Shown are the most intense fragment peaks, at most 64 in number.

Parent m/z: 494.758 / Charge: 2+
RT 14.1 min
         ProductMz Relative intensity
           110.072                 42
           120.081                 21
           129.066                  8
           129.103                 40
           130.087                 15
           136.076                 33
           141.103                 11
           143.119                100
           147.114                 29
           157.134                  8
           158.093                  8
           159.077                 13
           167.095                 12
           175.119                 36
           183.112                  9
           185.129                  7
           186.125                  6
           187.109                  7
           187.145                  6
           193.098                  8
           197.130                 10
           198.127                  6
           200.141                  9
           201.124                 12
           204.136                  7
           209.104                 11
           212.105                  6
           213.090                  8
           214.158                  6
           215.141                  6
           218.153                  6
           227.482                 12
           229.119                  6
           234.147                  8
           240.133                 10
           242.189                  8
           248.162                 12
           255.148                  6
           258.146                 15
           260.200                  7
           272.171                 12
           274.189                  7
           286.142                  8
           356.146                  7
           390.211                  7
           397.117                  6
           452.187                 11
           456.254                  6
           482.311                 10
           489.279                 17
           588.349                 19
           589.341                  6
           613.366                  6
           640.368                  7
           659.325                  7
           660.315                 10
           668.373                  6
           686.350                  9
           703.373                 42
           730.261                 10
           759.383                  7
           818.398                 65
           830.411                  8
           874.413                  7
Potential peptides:
1. [+57.0215]-IDDVVNTR - 0.80
Precursor neutral mass: 987.501 Da
Matched peaks: {"175.119": "y1", "390.211": "y3", "489.279": "y4", "588.349": "y5", "703.373": "y6", "818.398": "y7", "286.142": "b2", "158.093": "y1-NH3", "686.350": "y6-NH3", "143.119": "a1", "258.146": "a2"}

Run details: The material is from Homo sapiens. The protease here was trypsin. The peptide ions were fragmented by HCD; the mass spectrometer was Q Exactive HF.